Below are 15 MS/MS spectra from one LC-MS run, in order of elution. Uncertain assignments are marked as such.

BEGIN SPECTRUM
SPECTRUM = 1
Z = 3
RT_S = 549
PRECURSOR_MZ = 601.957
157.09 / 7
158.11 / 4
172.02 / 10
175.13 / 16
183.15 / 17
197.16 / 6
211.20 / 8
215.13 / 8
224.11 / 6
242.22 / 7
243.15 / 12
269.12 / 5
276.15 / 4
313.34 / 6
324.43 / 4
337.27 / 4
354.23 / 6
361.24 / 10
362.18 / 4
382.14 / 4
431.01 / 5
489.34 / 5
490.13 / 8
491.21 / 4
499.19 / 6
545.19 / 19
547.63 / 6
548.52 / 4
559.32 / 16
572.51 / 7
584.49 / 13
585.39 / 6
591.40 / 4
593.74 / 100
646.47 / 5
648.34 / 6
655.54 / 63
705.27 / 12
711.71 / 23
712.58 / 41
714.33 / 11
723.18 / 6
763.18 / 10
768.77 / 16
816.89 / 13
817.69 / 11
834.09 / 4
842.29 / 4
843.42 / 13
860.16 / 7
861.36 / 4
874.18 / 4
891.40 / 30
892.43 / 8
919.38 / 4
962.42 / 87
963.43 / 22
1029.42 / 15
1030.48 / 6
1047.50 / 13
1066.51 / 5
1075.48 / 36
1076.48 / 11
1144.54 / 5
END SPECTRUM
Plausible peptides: {"[Carbamidomethyl]-GGPILGASPHHSSSGEEK": "more likely than not"}
Marked peaks:
y2 +EK: 276.15
y7: 723.18
y9 2+ +HH: 499.19
y11 2+ +SP: 591.40
y13 2+ +GA: 655.54
y14 2+ +L: 711.71
y15 2+ +I: 768.77
y16 2+ +P: 816.89
y16 3+: 545.19
b2 +[Carbamidomethyl]-GG: 172.02
b3 +P: 269.12
b4 +I: 382.14
b11 3+: 361.24
y7-H2O: 705.27
y8-H2O: 842.29
y8-NH3: 843.42
y9-H2O 2+: 490.13

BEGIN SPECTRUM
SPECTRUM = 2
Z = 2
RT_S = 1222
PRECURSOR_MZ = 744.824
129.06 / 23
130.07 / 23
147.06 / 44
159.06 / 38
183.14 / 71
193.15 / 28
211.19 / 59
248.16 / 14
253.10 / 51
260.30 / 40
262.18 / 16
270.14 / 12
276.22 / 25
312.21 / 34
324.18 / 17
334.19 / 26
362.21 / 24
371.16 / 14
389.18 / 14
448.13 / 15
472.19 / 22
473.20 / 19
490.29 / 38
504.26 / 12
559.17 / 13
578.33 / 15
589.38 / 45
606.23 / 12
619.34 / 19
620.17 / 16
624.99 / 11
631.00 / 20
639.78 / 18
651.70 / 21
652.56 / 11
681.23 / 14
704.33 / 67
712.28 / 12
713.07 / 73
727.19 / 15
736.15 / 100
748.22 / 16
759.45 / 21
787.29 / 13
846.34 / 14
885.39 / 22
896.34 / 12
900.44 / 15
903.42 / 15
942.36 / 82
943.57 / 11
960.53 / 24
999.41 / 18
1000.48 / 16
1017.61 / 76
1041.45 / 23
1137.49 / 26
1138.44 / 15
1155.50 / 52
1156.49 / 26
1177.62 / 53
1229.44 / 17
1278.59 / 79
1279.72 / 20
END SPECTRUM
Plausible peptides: {"WM[Oxidation]NVGHEDDELK": "almost certain"}
Protein: Serine/threonine-protein kinase MARK2 (MARK2, Q7KZI7)
Stretches of unproven order: none
Marked peaks:
y1 +K: 147.06
y2 +L: 260.30
y3 +E: 389.18
y4 +D: 504.26
y5 +D: 619.34
y6 +E: 748.22
y7 +H: 885.39
y8 +G: 942.36
y9 +V: 1041.45
y10 +N: 1155.50
y10 2+: 578.33
y11 2+ +M[Oxidation]: 651.70
b2 +WM[Oxidation]: 334.19
b3 +N: 448.13
b10: 1229.44
y1-H2O: 129.06
y10-H2O: 1137.49
b6 2+ or y3-H2O: 371.16
p-H2O 2+: 736.15
y10 isotope: 1156.49

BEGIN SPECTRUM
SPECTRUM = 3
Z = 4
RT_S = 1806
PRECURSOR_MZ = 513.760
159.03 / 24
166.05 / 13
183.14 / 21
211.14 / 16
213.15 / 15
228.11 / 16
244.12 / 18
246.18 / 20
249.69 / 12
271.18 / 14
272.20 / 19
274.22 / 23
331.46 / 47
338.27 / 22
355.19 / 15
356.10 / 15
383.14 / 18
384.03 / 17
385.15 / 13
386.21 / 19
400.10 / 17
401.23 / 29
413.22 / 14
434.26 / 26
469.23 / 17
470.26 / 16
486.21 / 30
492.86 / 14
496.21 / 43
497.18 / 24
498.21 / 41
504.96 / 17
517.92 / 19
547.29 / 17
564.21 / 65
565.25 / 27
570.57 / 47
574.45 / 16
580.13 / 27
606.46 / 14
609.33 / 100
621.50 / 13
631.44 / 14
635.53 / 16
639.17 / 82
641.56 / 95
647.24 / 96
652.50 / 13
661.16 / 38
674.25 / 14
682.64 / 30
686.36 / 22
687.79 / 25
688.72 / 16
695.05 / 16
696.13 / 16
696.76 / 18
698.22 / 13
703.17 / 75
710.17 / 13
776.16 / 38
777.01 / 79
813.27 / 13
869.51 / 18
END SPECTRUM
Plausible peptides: {"LNSWFQHRPPGAPPERY": "almost certain"}
Protein: Mannosyl-oligosaccharide glucosidase (MOGS, Q13724)
Stretches of unproven order: W4-F5, R8-A12, P14-E15, R16-Y17
Marked peaks:
y2 +RY: 338.27
y4 +PE: 564.21
y5 +P: 661.16
y10 2+: 570.57
y11 2+ +H: 639.17
y12 2+ +Q: 703.17
y14 2+ +WF: 869.51
y16 3+ +NS: 647.24
b2 +LN: 228.11
b6 or y13 2+: 776.16
imm W: 159.03
y4 isotope: 565.25

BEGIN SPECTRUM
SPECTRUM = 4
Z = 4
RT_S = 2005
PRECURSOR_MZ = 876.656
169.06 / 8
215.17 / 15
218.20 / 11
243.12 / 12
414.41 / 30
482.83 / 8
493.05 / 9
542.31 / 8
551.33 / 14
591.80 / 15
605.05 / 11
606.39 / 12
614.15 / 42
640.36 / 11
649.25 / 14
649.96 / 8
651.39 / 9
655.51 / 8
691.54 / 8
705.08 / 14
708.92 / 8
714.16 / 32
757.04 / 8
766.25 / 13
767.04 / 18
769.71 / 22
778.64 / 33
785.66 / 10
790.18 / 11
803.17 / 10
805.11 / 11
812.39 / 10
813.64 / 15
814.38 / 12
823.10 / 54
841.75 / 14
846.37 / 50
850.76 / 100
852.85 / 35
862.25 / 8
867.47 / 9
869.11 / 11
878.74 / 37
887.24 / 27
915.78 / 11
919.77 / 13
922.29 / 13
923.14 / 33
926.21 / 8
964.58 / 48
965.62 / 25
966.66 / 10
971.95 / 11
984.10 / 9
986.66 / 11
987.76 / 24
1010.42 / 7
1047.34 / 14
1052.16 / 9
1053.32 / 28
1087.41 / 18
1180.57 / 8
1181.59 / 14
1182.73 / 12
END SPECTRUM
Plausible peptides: {"LEGADH[Carbamidomethyl]SC[Carbamidomethyl]TMGDAEEAQIDDEAHPVLLQPVAK": "less likely", "[Carbamidomethyl]-LEGADHSC[Carbamidomethyl]TMGDAEEAQIDDEAHPVLLQPVAK": "less likely", "LEGAD[Carbamidomethyl]HSC[Carbamidomethyl]TMGDAEEAQIDDEAHPVLLQPVAK": "less likely", "LEGADHSC[Carbamidomethyl]TM[Carbamidomethyl]GDAEEAQIDDEAHPVLLQPVAK": "less likely"}
Too few site-determining ions to place the modification firmly.
Marked peaks (top candidate):
y2 +AK: 218.20
y4 +PV: 414.41
y5 +Q: 542.31
y6 +L: 655.51
y8 +VL: 867.47
y9 +P: 964.58
y9 2+: 482.83
y10 2+ +H: 551.33
y12 2+ +EA: 651.39
y13 2+ +D: 708.92
y15 2+ +ID: 823.10
y16 2+ +Q: 887.24
y16 3+: 591.80
y20 2+: 1087.41
b2 +LE: 243.12
b9-H2O: 1010.42
a2: 215.17
b14 2+ or y14 2+: 766.25
y9 isotope: 965.62

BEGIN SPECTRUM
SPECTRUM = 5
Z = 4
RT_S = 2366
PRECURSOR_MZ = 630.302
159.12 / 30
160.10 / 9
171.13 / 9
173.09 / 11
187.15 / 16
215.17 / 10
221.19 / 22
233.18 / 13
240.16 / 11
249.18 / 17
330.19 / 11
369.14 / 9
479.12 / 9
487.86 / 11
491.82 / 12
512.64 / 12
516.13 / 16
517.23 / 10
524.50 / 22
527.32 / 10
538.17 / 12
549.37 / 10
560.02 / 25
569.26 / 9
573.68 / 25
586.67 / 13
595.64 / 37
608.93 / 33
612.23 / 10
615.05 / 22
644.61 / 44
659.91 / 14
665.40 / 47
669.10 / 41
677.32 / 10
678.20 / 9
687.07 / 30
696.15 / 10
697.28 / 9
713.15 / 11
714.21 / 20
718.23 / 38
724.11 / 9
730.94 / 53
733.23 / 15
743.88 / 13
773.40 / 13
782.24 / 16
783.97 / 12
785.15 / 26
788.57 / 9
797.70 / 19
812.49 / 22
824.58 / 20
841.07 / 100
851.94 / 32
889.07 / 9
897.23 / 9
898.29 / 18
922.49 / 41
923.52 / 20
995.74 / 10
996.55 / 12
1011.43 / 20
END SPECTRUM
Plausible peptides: {"EEQQQALEQFAAAAAHS[Phospho]TPVRR": "about even", "EEQQQALEQFAAAAAHST[Phospho]PVRR": "about even"}
Too few site-determining ions to place the modification firmly.
Protein: Band 4.1-like protein 3 (EPB41L3, Q9Y2J2)
Marked peaks (top candidate):
y4: 527.32
y11 2+: 608.93
y12 2+ +A: 644.61
y13 2+ +F: 718.23
b6: 714.21
b12 2+: 687.07
b18 2+: 996.55
y11-H3PO4 2+: 560.02
y12-H3PO4 2+: 595.64
b3-H2O: 369.14
b17-H3PO4 2+: 897.23
y13-H3PO4 2+ or y18 3+: 669.10
y14 2+ or b21 3+: 782.24

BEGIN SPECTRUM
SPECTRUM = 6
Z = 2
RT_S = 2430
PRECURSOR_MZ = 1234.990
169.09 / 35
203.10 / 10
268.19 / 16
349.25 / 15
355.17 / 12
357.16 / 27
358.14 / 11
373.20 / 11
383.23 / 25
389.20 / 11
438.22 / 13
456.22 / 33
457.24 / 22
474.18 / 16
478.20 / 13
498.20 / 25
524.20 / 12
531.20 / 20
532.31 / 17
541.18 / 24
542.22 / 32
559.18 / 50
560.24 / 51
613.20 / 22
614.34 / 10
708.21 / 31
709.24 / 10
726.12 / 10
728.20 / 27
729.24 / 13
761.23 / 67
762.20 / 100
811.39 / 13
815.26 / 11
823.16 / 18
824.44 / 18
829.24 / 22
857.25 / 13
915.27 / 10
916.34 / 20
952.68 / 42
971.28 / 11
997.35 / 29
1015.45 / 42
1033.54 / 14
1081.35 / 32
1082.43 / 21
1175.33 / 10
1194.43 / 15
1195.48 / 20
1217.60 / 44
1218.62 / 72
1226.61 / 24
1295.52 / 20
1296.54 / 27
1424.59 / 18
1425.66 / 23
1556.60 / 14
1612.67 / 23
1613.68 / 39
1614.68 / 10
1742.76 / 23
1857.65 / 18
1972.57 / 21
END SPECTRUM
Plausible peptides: {"PAVDDDDEGMETLEEDTEESSR": "almost certain"}
Protein: Partitioning defective 3 homolog (PARD3, Q8TEW0)
Stretches of unproven order: P1-A2, G9-M10, T17-E18, S20-R22
Marked peaks:
y3 +SSR: 349.25
y4 +E: 478.20
y6 +TE: 708.21
y7 +D: 823.16
y8 +E: 952.68
y9 +E: 1081.35
y10 +L: 1194.43
y11 +T: 1295.52
y12 +E: 1424.59
y14 +GM: 1612.67
b2 +PA: 169.09
b3 +V: 268.19
b4 +D: 383.23
b5 +D: 498.20
b6 +D: 613.20
b7 +D: 728.20
b8 +E: 857.25
a4: 355.17
a8: 829.24
b6 isotope: 614.34
y6 isotope: 709.24
b7 isotope: 729.24
y9 isotope: 1082.43

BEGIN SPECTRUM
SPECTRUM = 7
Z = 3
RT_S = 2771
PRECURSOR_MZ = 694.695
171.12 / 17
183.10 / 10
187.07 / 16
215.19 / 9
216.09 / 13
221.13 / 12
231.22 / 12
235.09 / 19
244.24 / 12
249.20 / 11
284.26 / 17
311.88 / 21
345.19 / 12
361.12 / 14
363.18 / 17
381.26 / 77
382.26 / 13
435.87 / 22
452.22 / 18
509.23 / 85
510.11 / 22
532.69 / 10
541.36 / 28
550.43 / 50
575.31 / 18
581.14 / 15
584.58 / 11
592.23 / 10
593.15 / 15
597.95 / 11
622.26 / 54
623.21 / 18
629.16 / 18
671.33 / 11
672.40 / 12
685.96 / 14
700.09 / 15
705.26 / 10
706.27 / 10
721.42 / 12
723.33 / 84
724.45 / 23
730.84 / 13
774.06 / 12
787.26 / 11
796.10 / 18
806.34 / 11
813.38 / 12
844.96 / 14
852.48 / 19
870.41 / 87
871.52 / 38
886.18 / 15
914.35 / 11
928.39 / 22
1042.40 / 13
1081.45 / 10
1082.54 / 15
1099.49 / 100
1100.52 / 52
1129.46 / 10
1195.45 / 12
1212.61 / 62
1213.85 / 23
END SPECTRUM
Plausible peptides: {"[Carbamidomethyl]-GTYIHALDNGLFTLGAPHK": "about even"}
Marked peaks:
y2 +HK: 284.26
y3 +P: 381.26
y4 +A: 452.22
y5 +G: 509.23
y6 +L: 622.26
y6 2+: 311.88
y7 +T: 723.33
y8 +F: 870.41
y8 2+: 435.87
y15 2+: 796.10
b2 +[Carbamidomethyl]-GT: 216.09
b5 +YIH: 629.16
b7 +AL: 813.38
b8 +D: 928.39
b9 +N: 1042.40
b10 +G: 1099.49
b10 2+: 550.43
b11 +L: 1212.61
b13 2+ +FT: 730.84
y3-H2O: 363.18
b3-H2O: 361.12
b10-H2O: 1081.45
b10-H2O 2+: 541.36
b11-H2O 2+: 597.95
b12-H2O 2+: 671.33
y16 2+ or y8-H2O: 852.48
y3 isotope: 382.26
y5 isotope: 510.11
y6 isotope: 623.21
y7 isotope: 724.45
y8 isotope: 871.52
b10 isotope: 1100.52

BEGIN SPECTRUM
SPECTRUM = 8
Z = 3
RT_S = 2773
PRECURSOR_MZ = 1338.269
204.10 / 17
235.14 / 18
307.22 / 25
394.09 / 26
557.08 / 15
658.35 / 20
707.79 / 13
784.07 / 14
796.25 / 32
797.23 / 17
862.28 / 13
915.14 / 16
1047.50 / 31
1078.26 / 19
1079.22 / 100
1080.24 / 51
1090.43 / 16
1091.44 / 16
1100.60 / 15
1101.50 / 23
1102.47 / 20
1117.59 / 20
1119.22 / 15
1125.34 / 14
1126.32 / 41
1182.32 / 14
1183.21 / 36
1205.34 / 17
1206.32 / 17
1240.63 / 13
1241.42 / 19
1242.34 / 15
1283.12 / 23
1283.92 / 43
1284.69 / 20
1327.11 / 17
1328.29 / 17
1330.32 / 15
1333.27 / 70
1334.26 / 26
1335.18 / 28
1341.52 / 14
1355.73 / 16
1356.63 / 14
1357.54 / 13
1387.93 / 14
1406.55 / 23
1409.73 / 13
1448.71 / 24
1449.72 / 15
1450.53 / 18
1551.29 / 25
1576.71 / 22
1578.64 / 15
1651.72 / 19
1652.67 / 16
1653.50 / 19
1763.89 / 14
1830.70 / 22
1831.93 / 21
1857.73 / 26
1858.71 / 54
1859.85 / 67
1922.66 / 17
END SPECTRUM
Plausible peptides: {"IRQPSVDLTDDDQTSSVPHSAISDIMSSDQETYSC[Carbamidomethyl]K": "highly likely"}
Protein: Centrosomal protein of 170 kDa (CEP170, Q5SW79)
Stretches of unproven order: I1-D7, L8-D11, Q13-V17, P18-S20, S23-D24, I25-D29, Q30-E31, C35-K36
Marked peaks:
y2 +C[Carbamidomethyl]K: 307.22
y3 +S: 394.09
y4 +Y: 557.08
y5 +T: 658.35
y7 +QE: 915.14
y15: 1763.89
y19 2+: 1078.26
b7: 796.25
b11: 1240.63
b12 +D: 1355.73
b17: 1857.73
b20 2+ +PHS: 1090.43
b22 2+ +AI: 1182.32
b24 2+ +SD: 1283.12
b31 3+ or y20-H2O 2+: 1119.22
b10 or b21 2+: 1125.34
b27 2+ or y12: 1448.71
b7 isotope: 797.23
b12 isotope: 1356.63

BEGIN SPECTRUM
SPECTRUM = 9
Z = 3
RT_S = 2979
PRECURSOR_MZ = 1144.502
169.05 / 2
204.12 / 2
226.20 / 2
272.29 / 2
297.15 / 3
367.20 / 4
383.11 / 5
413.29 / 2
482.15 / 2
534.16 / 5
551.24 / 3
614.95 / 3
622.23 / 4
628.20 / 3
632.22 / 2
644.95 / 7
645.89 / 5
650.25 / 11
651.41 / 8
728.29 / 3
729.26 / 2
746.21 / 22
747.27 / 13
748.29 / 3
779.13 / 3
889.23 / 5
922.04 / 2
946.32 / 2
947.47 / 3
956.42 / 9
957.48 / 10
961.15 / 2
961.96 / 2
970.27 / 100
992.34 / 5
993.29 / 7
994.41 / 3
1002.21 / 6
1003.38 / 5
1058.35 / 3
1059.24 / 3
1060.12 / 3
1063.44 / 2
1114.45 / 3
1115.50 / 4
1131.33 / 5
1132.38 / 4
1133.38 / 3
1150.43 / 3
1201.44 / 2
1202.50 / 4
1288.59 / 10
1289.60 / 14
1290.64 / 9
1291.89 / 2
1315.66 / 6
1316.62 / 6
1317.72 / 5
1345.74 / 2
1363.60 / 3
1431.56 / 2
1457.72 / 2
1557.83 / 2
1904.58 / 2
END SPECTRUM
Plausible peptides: {"TRSWDY[Phospho]IEGQDETLENVNSGTPIPDSNGEK": "about even", "TRS[Phospho]WDYIEGQDETLENVNSGTPIPDSNGEK": "less likely", "T[Phospho]RSWDYIEGQDETLENVNSGTPIPDSNGEK": "less likely"}
Too few site-determining ions to place the modification firmly.
Protein: Rho GTPase-activating protein 21 (ARHGAP21, Q5T5U3)
Marked peaks (top candidate):
y5: 534.16
y7 +PD: 746.21
y9 +PI: 956.42
y11 +GT: 1114.45
y12 +S: 1201.44
y13 +N: 1315.66
y20 2+: 1058.35
b6: 889.23
b7 +I: 1002.21
b8 +E: 1131.33
b11 +GQD: 1431.56
y7-H2O: 728.29
b5-H2O: 628.20
a10: 1288.59
y7 isotope: 747.27
b8 isotope: 1132.38

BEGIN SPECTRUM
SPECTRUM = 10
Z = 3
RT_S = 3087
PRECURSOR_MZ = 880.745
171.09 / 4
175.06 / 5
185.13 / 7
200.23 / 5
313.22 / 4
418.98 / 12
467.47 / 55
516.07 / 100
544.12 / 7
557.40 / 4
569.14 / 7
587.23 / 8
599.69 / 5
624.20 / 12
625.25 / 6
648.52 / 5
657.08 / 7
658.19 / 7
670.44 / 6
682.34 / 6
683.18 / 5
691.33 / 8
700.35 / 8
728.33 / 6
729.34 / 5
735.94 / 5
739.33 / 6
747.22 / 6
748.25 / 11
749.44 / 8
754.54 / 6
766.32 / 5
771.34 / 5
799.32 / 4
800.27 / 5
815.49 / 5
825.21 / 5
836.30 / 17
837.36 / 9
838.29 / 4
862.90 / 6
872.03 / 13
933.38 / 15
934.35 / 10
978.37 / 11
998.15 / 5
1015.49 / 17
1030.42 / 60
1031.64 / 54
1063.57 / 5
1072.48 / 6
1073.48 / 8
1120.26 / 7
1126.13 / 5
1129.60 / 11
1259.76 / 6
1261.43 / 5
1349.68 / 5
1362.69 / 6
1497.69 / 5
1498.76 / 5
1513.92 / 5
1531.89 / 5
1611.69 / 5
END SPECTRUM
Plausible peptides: {"SS[Phospho]STGNLLDKDDLAIPPPDYGAASR": "less likely", "S[Phospho]SSTGNLLDKDDLAIPPPDYGAASR": "less likely", "SSS[Phospho]TGNLLDKDDLAIPPPDYGAASR": "less likely", "SSST[Phospho]GNLLDKDDLAIPPPDYGAASR": "less likely"}
Too few site-determining ions to place the modification firmly.
Protein: BAR/IMD domain-containing adapter protein 2 (BAIAP2, Q9UQB8)
Marked peaks (top candidate):
y1 +R: 175.06
y6: 624.20
y7 +D: 739.33
y8 +P: 836.30
y8 2+: 418.98
y9 +P: 933.38
y9 2+: 467.47
y10 +P: 1030.42
b14: 1497.69
b14-H3PO4 2+: 700.35
b6-H3PO4 or y10 2+: 516.07
y6 isotope: 625.25
y8 isotope: 837.36
y9 isotope: 934.35
b14 isotope: 1498.76

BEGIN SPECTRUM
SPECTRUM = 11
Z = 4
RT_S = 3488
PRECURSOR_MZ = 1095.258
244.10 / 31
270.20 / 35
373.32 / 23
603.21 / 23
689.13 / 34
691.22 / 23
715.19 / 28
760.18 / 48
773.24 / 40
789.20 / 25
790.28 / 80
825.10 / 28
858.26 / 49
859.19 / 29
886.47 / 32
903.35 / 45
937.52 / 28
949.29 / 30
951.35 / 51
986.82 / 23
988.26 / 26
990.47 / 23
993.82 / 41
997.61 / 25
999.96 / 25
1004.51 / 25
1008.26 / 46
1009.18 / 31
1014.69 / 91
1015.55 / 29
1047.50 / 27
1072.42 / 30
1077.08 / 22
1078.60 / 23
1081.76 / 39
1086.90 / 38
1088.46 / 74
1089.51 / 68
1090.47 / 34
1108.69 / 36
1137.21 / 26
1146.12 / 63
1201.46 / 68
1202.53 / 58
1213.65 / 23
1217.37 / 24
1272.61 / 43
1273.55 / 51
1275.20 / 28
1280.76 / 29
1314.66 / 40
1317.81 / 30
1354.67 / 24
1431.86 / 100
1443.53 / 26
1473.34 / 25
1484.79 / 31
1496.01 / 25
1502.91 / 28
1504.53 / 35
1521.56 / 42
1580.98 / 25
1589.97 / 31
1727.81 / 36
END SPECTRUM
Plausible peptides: {"QREEQLVSFDSHEEWNQM[Oxidation]QSQEDEVAITEQDLELIK selected as M+1": "less likely", "QREEQ[Deamidated]LVSFDSHEEWNQM[Oxidation]QSQEDEVAITEQDLELIK": "less likely", "QREEQLVSFDSHEEWN[Deamidated]QM[Oxidation]QSQEDEVAITEQDLELIK": "less likely"}
Marked peaks (top candidate):
y3 +LIK: 373.32
y7: 858.26
y9 +TE: 1088.46
y10 +I: 1201.46
y11 +A: 1272.61
b16 2+: 1008.26
b17 2+ +Q: 1072.42
y12-NH3: 1354.67
y7 isotope: 859.19
y10 isotope: 1202.53

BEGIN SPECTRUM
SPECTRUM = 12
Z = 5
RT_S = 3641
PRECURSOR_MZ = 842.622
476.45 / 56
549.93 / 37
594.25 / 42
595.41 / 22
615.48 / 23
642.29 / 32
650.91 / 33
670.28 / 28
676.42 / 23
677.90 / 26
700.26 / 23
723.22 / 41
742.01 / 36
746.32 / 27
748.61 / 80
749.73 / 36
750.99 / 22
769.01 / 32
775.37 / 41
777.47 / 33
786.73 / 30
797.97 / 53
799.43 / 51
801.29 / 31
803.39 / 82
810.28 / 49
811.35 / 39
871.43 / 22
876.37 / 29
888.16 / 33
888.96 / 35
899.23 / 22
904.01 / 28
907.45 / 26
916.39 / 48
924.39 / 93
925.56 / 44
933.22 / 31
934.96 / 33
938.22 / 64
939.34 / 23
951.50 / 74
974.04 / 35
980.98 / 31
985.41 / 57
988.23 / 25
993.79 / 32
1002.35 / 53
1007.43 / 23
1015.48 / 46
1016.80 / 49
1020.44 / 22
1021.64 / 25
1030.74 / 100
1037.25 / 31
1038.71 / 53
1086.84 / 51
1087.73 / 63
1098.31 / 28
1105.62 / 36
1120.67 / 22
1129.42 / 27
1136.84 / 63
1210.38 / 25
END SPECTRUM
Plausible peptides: {"AALPSHVVTMLDNFPTNLH[Carbamidomethyl]PMSQLSAAVTALNSESNFAR": "less likely", "AALPSHVVTMLDNFPTNLHPM[Carbamidomethyl]SQLSAAVTALNSESNFAR": "less likely", "AALPSHVVTMLD[Carbamidomethyl]NFPTNLHPMSQLSAAVTALNSESNFAR": "less likely"}
Too few site-determining ions to place the modification firmly.
Marked peaks (top candidate):
y5: 594.25
y6 +E: 723.22
y7 +S: 810.28
y8 +N: 924.39
y28 3+: 1030.74
b7: 676.42
b8 +V: 775.37
b9 +T: 876.37
b10 +M: 1007.43
b11 +L: 1120.67
y9-NH3: 1020.44
y5 isotope: 595.41
y8 isotope: 925.56

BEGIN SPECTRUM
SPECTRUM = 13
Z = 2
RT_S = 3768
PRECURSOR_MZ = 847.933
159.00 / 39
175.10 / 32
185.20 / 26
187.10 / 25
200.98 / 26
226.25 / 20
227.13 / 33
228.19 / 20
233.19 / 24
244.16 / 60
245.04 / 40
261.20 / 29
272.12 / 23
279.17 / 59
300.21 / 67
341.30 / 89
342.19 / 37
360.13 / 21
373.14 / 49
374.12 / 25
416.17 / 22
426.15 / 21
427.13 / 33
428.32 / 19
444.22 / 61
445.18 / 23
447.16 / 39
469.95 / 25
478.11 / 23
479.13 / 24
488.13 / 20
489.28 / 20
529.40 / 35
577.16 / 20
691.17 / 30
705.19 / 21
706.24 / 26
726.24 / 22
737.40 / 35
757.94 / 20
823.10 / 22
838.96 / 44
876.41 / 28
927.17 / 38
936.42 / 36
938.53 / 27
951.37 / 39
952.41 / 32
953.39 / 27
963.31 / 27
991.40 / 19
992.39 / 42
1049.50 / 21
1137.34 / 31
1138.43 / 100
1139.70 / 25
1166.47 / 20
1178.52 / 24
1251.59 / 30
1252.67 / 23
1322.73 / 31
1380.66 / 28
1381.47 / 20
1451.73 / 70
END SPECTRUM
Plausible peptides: {"ALEVPTDGNAGLLAEPQ": "highly likely"}
Protein: Amyloid-beta precursor protein (APP, P05067)
Stretches of unproven order: A1-L2, E3-D7, G8-L12, P16-Q17
Marked peaks:
y2 +PQ: 244.16
y3 +E: 373.14
y4 +A: 444.22
b2 +AL: 185.20
b7: 726.24
b12: 1138.43
b13 +L: 1251.59
b14 +A: 1322.73
b15 +E: 1451.73
y2-NH3: 227.13
y4-H2O: 426.15
y4-NH3: 427.13
p-H2O 2+: 838.96
y4 isotope: 445.18
b13 isotope: 1252.67

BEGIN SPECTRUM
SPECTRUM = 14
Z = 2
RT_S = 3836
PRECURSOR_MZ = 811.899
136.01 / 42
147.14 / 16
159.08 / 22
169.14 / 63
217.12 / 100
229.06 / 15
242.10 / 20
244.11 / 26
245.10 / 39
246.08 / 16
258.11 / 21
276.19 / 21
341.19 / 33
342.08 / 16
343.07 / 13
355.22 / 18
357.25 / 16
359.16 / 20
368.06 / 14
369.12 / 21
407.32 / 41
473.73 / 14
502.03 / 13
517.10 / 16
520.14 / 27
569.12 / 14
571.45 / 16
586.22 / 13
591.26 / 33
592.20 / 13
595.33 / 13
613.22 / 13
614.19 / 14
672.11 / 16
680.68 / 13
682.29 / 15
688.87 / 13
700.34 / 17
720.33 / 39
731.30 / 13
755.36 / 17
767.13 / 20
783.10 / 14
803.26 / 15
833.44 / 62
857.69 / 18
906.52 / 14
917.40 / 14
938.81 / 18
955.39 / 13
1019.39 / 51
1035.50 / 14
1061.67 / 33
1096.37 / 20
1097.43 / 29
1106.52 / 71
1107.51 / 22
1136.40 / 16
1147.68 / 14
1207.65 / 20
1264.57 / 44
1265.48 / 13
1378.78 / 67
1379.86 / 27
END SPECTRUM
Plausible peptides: {"LMNGTSWIEALMEK": "almost certain"}
Protein: Vacuolar protein sorting-associated protein 33A (VPS33A, Q96AX1)
Stretches of unproven order: none
Marked peaks:
y1 +K: 147.14
y2 +E: 276.19
y3 +M: 407.32
y4 +L: 520.14
y5 +A: 591.26
y6 +E: 720.33
y7 +I: 833.44
y8 +W: 1019.39
y9 +S: 1106.52
y10 +T: 1207.65
y11 +G: 1264.57
y12 +N: 1378.78
y13 2+ +M: 755.36
b2 +LM: 245.10
b3 +N: 359.16
b5 +GT: 517.10
y2-H2O: 258.11
b3-H2O: 341.19
b6-H2O: 586.22
a2: 217.12
imm W: 159.08
y5 isotope: 592.20
y9 isotope: 1107.51
y11 isotope: 1265.48
y12 isotope: 1379.86

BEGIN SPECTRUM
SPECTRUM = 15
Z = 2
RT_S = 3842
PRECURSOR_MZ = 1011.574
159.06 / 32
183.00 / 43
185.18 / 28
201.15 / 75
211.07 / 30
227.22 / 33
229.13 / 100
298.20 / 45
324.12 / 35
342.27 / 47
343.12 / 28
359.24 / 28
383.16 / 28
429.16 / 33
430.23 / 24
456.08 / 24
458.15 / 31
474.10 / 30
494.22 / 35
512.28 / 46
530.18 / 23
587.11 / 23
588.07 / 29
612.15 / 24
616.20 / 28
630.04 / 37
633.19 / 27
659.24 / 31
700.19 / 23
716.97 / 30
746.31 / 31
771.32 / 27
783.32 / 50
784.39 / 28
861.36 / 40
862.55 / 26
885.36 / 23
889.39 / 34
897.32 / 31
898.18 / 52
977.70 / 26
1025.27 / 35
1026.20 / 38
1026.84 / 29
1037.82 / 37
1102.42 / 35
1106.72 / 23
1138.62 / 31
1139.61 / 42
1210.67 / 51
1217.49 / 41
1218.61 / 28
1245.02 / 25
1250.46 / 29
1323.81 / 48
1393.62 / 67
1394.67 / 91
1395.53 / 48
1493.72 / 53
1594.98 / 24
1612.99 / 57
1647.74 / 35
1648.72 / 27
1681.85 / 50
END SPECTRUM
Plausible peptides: {"IAIIC[Carbamidomethyl]ELALQNPEVVALR": "highly likely"}
Protein: Rapamycin-insensitive companion of mTOR (RICTOR, Q6R327)
Stretches of unproven order: I1-A2, I4-E6, L7-A8, L9-Q10, P12-V14, A16-R18
Marked peaks:
y3 +ALR: 359.24
y4 +V: 458.15
y7 +PEV: 783.32
y8 +N: 897.32
y10 +LQ: 1138.62
b2 +IA: 185.18
b3 +I: 298.20
b6 +IC[Carbamidomethyl]E: 700.19
a4: 383.16
y7 isotope: 784.39

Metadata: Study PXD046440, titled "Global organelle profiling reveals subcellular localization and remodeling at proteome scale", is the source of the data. Species listed for the study: Homo sapiens and Human coronavirus OC43. The study maps the subcellular location of human proteins by immuno-capture of organelles and subcellular structures from HEK293 cells carrying CRISPR-introduced endogenous tags, followed by mass spectrometry. It also profiles how protein localization changes after infection with coronavirus OC43. A centrifugation-based nuclear/organelle/cytosol fractionation complements the immunoprecipitations. Experimental condition: strain: HEK293; material: cells. Protease for the digest: trypsin. Note that the data were acquired on Orbitrap Fusion Lumos with HCD fragmentation. Fragment m/z values are accurate only to about 0.5.